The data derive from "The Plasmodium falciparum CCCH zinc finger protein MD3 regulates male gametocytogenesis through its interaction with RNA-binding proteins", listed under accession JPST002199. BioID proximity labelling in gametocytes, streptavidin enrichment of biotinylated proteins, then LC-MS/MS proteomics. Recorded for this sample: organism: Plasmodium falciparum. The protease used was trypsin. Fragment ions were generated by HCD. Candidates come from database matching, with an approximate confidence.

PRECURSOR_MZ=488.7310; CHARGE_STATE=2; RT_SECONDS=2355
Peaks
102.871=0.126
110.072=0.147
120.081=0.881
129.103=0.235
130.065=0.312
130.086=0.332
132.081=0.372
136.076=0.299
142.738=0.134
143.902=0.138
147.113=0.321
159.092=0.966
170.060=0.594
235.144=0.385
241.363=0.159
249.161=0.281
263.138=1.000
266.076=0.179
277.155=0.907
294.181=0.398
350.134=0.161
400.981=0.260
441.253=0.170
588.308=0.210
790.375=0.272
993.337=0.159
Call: WSDFFFK
Estimated confidence: very high, 99%
Could also be: -
Modifications: none
Chemical formula: C51H61N9O11
Error: -1.6 ppm
Intensity explained: 52%
Precursor neutral mass: 975.447 Da
Residues the ladder does not order: S2-D3
Identified fragments:
  120.081 F immonium
  129.103 y1-H2O
  130.086 y1-NH3
  147.113 y1
  159.092 W immonium
  277.155 y2-NH3
  294.181 y2
  350.134 internal SDF
  441.253 y3
  588.308 y4
  790.375 y6